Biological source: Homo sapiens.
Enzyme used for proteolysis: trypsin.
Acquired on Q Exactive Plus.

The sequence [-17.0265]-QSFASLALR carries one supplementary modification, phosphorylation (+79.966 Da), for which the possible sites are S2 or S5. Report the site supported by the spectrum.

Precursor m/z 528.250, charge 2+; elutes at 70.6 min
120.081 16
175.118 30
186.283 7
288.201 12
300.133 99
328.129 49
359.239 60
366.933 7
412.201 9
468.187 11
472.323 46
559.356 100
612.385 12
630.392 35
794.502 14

Modification at S2 explains y5 at 559.356 and y6 at 630.392; modification at S5 does not. The residue carrying it is S2: [-17.0265]-QS[+79.9663]FASLALR.

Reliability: very high
Interpreted peaks:
- 120.08: immonium F
- 175.12: y1
- 288.20: y2
- 328.13: b3-H3PO4
- 359.24: y3
- 472.32: y4
- 559.36: y5
- 612.39: y6-H2O
- 630.39: y6